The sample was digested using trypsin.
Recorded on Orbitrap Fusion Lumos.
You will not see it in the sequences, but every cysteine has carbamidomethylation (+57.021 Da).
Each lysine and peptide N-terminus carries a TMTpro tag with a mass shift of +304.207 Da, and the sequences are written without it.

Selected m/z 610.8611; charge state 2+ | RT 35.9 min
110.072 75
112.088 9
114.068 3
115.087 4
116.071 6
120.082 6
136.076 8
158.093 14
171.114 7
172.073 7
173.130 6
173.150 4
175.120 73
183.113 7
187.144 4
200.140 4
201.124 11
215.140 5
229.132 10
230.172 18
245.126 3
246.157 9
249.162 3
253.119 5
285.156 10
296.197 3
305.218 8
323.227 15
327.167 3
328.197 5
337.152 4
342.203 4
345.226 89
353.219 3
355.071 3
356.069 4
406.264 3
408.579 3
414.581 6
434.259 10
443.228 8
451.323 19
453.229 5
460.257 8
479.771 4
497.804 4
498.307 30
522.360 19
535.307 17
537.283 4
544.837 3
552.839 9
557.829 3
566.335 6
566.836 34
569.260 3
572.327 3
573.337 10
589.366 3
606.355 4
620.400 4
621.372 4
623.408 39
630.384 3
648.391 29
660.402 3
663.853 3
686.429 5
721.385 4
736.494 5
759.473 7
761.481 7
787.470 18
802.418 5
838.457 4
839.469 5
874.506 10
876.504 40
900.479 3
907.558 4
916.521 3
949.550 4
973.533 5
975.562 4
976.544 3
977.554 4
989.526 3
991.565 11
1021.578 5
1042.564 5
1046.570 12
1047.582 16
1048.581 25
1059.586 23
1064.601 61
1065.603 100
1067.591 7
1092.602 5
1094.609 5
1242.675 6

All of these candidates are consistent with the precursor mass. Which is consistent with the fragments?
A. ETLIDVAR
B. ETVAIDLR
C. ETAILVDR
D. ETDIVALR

A, ETLIDVAR. Matched b and y ions per candidate: 12 for A, 5 for B, 5 for C and 5 for D.

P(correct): 0.90
Assignments: 345.23: y3; 175.12: y1; 876.50: b5; 648.39: b3; 787.47: y7; 535.31: b2; 158.09: y1-NH3; 229.13: y2-NH3; 573.34: y5; 434.26: b1; 112.09: imm(R-NH3); 246.16: y2; 443.23: y4-NH3; 305.22: tag ion; 460.26: y4; 761.48: b4; 328.20: y3-NH3; 686.43: y6; 342.20: internal LID; 620.40: a3; 630.38: b3-H2O; 406.26: a1